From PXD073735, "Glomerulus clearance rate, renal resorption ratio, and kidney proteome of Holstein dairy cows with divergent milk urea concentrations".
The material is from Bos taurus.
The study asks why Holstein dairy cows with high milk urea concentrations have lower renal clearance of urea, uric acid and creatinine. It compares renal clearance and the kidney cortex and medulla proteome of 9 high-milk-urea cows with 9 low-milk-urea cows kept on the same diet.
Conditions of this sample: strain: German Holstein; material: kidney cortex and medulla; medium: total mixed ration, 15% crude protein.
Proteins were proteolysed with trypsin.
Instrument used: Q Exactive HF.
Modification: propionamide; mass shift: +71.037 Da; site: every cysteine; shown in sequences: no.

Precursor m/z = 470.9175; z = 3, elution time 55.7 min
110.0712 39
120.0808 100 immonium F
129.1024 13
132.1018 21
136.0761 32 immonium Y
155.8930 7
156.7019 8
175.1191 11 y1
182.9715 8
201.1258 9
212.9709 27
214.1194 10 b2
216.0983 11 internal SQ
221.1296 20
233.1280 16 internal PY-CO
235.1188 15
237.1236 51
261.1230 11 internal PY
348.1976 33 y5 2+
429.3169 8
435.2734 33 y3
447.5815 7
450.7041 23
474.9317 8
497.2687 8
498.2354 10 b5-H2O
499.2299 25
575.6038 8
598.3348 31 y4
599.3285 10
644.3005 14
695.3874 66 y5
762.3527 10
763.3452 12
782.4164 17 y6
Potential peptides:
1) VNSQSLSPYLFR | 0.99
Modified residues: none; Theoretical neutral mass: 1409.7303 Da; Precursor error: +0.3 ppm; Share of listed intensity explained: 52%; Bond coverage: 6 of 11; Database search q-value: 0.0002; Source protein: Secreted phosphoprotein 24 (SPP2, Q27967); Location: 45-56; Precursor neutral mass: 1409.731 Da; Residues whose order the peaks leave open: V1-N2, S3-L6, L10-F11